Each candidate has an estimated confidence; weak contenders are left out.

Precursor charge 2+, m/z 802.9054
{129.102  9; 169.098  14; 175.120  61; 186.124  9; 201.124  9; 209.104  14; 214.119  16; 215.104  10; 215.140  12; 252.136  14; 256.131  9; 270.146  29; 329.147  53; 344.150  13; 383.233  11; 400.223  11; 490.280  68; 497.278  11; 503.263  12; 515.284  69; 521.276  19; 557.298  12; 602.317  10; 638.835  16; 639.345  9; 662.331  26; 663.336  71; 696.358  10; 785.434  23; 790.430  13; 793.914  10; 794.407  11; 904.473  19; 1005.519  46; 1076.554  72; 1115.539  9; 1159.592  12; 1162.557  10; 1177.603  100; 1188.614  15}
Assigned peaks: y1 +R at 175.120 | y4 +APF at 490.280 | y6 +GD at 662.331 | y7 +K at 790.430 | y8 +N at 904.473 | y9 +T at 1005.519 | y9^2+ at 503.263 | y10 +A at 1076.554 | y11 +T at 1177.603 | y12^2+ +V at 638.835 | y13^2+ +D at 696.358 | b3 +GGV at 214.119 | b4 +D at 329.147 | b12 at 1115.539 | y11-H2O at 1159.592 | a3 at 186.124 | int(AP) at 169.098 | int(VT) at 201.124 | int(VD) at 215.104
Proposed sequence: GGVDVTATNKGDAPFR [secure, 99%]
Mods: none; Molecular formula: C68H109N21O24; Monoisotopic mass: 1603.7954 Da; Matched intensity: 60%; Backbone bonds with an ion: 10 of 15; Species: Streptomyces rimosus; Neutral mass: 1603.796 Da; Residues whose order the peaks leave open: G1-V3, G11-D12, A13-F15

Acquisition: Sample from Streptomyces rimosus subsp. rimosus. Experimental condition: material: cells. Proteolytic enzyme: trypsin. Spectra from Q Exactive HF. Peaks come from MaxQuant's processed lists, in which most multiply charged fragments are given as 1+.